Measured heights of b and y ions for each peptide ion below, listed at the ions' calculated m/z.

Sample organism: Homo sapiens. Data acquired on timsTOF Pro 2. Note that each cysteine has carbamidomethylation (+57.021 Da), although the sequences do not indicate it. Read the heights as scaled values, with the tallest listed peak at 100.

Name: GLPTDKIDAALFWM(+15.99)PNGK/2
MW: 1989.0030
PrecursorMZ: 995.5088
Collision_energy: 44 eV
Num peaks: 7
369.213 30 b4
415.230 74 y4
562.265 100 y5
895.413 38 y7
911.483 100 b9
1095.604 99 b11
1150.571 16 y10

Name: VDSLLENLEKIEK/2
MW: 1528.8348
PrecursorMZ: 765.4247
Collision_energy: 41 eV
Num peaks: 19
276.155 30 y2
302.135 60 b3
389.239 28 y3
415.219 14 b4
517.334 100 y4
528.303 13 b5
646.377 69 y5
657.345 7 b6
759.461 20 y6
873.504 34 y7
884.472 38 b8
1002.547 43 y8
1115.631 32 y9
1141.610 21 b10
1228.715 36 y10
1254.694 16 b11
1315.747 16 y11
1383.737 15 b12
1430.774 26 y12

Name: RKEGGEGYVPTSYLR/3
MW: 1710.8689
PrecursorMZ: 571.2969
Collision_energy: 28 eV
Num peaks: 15
357.680 48 b7++
368.703 47 y6++
414.246 62 b3
439.212 78 b8++
451.266 36 y3
488.746 72 b9++
528.289 54 b5
538.298 96 y4
639.346 26 y5
657.331 21 b6
714.353 47 b7
736.399 100 y6
877.416 66 b8
976.485 50 b9
1055.552 9 y9